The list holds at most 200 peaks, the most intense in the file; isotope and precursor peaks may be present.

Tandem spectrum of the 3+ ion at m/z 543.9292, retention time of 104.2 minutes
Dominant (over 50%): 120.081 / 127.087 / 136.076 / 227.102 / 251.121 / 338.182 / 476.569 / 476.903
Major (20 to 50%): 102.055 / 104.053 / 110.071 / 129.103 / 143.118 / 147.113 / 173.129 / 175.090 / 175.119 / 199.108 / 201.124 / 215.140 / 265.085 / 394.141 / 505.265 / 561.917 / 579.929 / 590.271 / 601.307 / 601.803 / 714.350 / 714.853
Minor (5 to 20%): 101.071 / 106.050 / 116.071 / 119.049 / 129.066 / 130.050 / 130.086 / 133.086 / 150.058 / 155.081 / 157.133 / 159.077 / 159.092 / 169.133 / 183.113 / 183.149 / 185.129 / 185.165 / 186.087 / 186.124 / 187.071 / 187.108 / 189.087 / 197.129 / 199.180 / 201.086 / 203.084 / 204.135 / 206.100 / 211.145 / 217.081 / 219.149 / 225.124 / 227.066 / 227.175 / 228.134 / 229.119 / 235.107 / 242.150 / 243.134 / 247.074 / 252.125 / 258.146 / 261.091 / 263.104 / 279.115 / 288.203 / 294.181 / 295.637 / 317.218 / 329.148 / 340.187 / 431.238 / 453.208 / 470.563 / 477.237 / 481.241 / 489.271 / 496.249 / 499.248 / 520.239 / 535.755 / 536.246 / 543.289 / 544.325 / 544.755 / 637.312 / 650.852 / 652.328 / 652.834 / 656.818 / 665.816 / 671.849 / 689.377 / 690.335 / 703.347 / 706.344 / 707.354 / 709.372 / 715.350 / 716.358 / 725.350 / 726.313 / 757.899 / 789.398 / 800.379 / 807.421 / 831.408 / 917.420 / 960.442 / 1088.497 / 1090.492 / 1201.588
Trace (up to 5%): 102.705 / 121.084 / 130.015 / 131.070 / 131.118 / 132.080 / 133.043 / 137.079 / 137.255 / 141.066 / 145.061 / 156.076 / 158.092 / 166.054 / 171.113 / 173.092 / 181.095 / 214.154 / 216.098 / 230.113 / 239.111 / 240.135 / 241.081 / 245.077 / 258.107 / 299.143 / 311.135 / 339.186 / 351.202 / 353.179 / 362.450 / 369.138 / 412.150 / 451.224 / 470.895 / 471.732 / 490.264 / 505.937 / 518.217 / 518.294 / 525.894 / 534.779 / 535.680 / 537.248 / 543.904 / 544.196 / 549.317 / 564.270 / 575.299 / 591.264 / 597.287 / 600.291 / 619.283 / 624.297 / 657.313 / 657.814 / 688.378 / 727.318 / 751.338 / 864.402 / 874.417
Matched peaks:
y1 +R: 175.119
y2 +Y: 338.182
y3 +D: 453.208
y4 +H: 590.271
y4++: 295.637
y5 +I: 703.347
y6 +Q: 831.408
y7 +E: 960.442
y8 +Q: 1088.497
y9 +I: 1201.588
y9++: 601.307
y10++ +E: 665.816
y11++ +P: 714.350
y11+++: 476.569
b2 +AM: 203.084
y1-NH3: 158.092
y7-H2O++: 471.732
y8-H2O++: 535.755
y8-NH3++: 536.246
y10-H2O++: 656.818
a2: 175.090
int PEI: 340.187
int IQEQ: 499.248
int PEIQE: 597.287
int PEIQEQ: 725.350
Imm-Q: 101.071
Imm-E: 102.055
Imm-M: 104.053
Imm-H: 110.071
Imm-Y: 136.076
Imm-Y isotope: 137.079
y2 isotope: 339.186
y11+++ isotope: 476.903
y11+++ 2nd isotope: 477.237
y11++ isotope: 714.853
y11++ 2nd isotope: 715.350
Peptide: AMPEIQEQIHDYR
Confidence in the match: confident, 99%
Formula: C70H108N20O23S; Calculated mass: 1628.7617 Da; Cleavages seen: 11 of 12; Organism: Homo sapiens; Precursor neutral mass: 1628.766 Da

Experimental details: The sample originates from Homo sapiens. Conditions of this sample: material: colorectal tissue, microdissected cells (FFPE); clinical group: cancer. Fragmentation method: HCD.